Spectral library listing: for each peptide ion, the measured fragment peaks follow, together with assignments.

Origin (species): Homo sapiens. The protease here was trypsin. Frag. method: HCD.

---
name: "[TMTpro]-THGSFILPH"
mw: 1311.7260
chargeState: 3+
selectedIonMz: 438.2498
mz: [110.07,111.06,116.07,120.08,156.08,166.06,175.12,188.65,191.13,195.09,207.11,207.12,215.14,230.17,233.16,233.18,235.12,249.16,250.15,253.13,258.17,263.16,272.16,274.12,292.13,300.68,305.21,321.19,323.22,330.19,335.19,344.19,362.24,366.21,376.25,376.29,378.27,388.25,388.29,394.72,403.73,404.28,406.26,408.72,417.73,418.30,420.24,421.31,451.27,451.32,460.27,474.27,508.34,517.37,518.33,543.32,552.37,562.35,600.34,619.37,647.37,669.36,687.37,834.44]
I: [100,4,3,15,52,2,2,5,2,2,2,2,2,5,2,2,30,2,2,34,20,3,18,5,2,18,17,4,3,7,24,35,3,2,3,4,4,5,3,13,20,16,23,20,17,4,3,2,2,25,7,2,4,2,17,4,17,4,2,8,20,2,4,5]
label: ["H immonium",null,null,"F immonium","y1",null,null,null,null,"int HG",null,null,null,null,null,null,"y2-H2O",null,null,"y2",null,"b2-H2O^2+","b2^2+","int GSF-H2O","int GSF","b3^2+","intact tag",null,null,null,"b4-H2O^2+","b4^2+",null,"y3",null,null,"a1",null,null,null,null,null,"b1","b5-H2O^2+","b5^2+",null,null,null,null,null,null,"b6^2+",null,null,null,"b2",null,null,"b3",null,null,"b4-H2O","b4","b5"]
Match confidence: 99%

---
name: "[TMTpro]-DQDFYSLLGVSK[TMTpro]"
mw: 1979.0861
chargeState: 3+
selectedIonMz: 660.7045
mz: [110.07,115.83,115.94,119.05,120.08,136.08,171.11,173.13,199.18,201.12,216.07,227.18,230.17,233.09,233.18,251.10,305.22,332.17,380.16,388.29,391.70,405.70,418.30,420.24,451.32,464.73,487.23,487.74,512.74,513.24,521.74,522.25,530.75,531.25,538.35,548.30,548.37,564.79,637.42,647.37,662.32,663.33,694.44,782.40,807.53,809.40,810.40,839.46,945.46,973.46,974.46,1032.50,1033.50,1042.48,1043.48,1060.49,1061.49,1146.58,1155.56,1156.57,1160.56,1165.58,1173.57,1174.58]
I: [7,2,3,3,88,77,3,6,3,4,3,2,9,13,2,4,9,8,7,4,3,6,2,13,42,3,3,3,2,3,7,9,6,6,76,10,4,2,15,3,3,100,60,7,10,2,75,3,4,13,14,3,3,48,59,23,29,3,5,6,3,2,5,8]
label: [null,null,null,null,"F immonium","Y immonium","int LG","int SL-CO","int LL-CO","int SL",null,"int LL",null,"int YS-H2O",null,"int YS","intact tag",null,null,null,null,null,null,"b1","y1",null,null,null,null,null,null,null,null,null,"y2","b2",null,null,"y3",null,null,"b3","y4","a4","y5",null,"b4",null,"a5","b5","b5 iso1","a6","a6 iso1","b6-H2O","b6-H2O iso1","b6","b6 iso1",null,"b7-H2O","b7-H2O iso1",null,null,"b7",null]
Match confidence: 99%

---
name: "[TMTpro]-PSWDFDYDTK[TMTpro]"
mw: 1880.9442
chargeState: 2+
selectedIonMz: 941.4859
mz: [110.07,112.09,120.08,136.08,155.08,158.09,175.12,179.17,211.14,226.12,227.76,230.17,232.18,233.18,240.17,268.17,271.18,305.21,323.23,325.19,387.24,388.29,451.32,489.30,552.37,612.38,647.39,667.40,675.38,716.47,790.40,796.47,827.46,830.46,891.47,927.01,933.51,937.47,945.49,946.49,1052.50,1053.50,1056.58,1059.57,1061.58,1087.57,1092.56,1195.66,1208.58,1216.57,1243.66,1271.65,1323.71,1330.60,1331.58,1451.77,1567.83,1578.76,1650.79,1680.92,1721.82,1722.81,1724.83,1726.91]
I: [23,10,29,27,52,14,77,15,12,16,29,28,22,43,10,28,10,70,14,11,16,18,64,29,68,16,14,19,12,28,52,31,13,33,12,10,26,12,13,19,33,52,100,11,10,11,24,13,14,11,16,12,16,15,41,22,11,12,10,16,56,71,12,10]
label: [null,null,"F immonium","Y immonium",null,null,null,null,null,null,null,null,null,null,null,null,null,"intact tag",null,null,null,null,"y1","b2","y2",null,"a3","y3","b3",null,"b4",null,null,"y4",null,null,null,"b5","y5",null,"b6",null,null,null,null,null,"y6",null,null,null,null,null,null,"b8",null,null,null,null,null,null,null,null,null,null]
Match confidence: 90%